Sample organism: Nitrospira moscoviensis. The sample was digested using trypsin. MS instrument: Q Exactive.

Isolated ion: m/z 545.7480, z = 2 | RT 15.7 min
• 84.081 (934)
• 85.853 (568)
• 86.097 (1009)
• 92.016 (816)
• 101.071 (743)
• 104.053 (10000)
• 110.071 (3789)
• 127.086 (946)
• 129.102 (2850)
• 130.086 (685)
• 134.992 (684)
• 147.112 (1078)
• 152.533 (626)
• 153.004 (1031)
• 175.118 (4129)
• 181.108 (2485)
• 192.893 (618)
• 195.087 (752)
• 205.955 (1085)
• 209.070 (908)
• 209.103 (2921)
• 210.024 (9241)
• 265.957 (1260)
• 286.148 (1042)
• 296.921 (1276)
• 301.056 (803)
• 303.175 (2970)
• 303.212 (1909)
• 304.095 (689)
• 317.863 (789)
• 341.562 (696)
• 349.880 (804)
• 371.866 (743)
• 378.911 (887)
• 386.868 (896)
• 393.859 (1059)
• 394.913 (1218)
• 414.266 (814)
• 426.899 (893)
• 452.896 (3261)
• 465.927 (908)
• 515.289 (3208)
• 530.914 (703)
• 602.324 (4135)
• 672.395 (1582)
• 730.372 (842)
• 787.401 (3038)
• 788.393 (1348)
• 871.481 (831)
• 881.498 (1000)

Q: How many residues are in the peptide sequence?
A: It has 11 residues.

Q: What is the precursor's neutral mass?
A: Using (m/z − 1.00728) × 2, the mass is 1089.481 Da.

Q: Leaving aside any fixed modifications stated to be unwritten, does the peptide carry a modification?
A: No, nothing to report.

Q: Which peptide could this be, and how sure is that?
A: {"DGMGQSPAATR": 0.99}

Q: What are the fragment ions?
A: 175.12 y1, 515.29 y5, 602.32 y6, 730.37 y7, 787.40 y8, 304.10 b3, 101.07 immonium Q, 104.05 immonium M

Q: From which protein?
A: Urease subunit alpha (ureC, A0A0K2G9Q9), residues 52 to 62.

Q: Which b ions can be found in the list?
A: b3.

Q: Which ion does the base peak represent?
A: m/z 104.053 is labelled immonium M, which refers to the immonium ion of methionine.